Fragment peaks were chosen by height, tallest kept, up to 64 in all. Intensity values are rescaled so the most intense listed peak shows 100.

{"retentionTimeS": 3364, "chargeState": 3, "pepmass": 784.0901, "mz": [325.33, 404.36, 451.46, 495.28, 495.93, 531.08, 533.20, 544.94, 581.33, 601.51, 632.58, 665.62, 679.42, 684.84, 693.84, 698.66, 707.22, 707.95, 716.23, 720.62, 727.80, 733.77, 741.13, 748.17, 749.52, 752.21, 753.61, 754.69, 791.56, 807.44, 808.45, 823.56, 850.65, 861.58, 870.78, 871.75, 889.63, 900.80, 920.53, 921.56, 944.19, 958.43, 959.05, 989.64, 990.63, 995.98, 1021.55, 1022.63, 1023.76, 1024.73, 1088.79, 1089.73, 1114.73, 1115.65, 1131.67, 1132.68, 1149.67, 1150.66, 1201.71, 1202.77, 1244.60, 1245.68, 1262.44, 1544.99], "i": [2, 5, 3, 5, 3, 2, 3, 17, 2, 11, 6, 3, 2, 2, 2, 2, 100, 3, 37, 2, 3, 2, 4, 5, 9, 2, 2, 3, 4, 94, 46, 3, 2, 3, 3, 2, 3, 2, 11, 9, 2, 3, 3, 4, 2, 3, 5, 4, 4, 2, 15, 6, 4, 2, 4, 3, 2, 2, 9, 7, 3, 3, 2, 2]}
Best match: (itraq8)-VEVTQQVLQTLPEENYR
Match confidence: 0.99
Chemical formula: C96[13C]7H168N27[15N]O34 | Theoretical neutral mass: 2349.2483 Da | Mass error: +0.1 ppm | Share of listed intensity explained: 74% | Bond coverage: 10 of 16 | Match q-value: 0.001 | Precursor neutral mass: 2349.248 Da | Order not fixed by the main ion series: E2-V3, T4-Q5, P12-E13, E14-R17
Peak labels:
707.22: b10-H2O++
807.44: y6
808.45: y6 iso1
716.23: b10++
544.94: b7++
1088.79: b7 or b16++
601.51: b8++
920.53: y7
1201.71: b8
1202.77: b8 iso1
632.58: b3
404.36: b1
1021.55: y8
989.64: b6
861.58: b5
665.62: b9++
1149.67: y9
581.33: y4
990.63: b6 iso1
1150.66: y9 iso1

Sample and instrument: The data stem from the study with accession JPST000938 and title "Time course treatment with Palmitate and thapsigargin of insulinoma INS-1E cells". The sample material stems from Rattus rattus. Recorded for this sample: material: INS-1E insulinoma cells; strain: INS-1E. The peptides come from proteins digested with trypsin. Acquired on LTQ Orbitrap Velos with CID. Fragment m/z values are accurate only to about 0.5.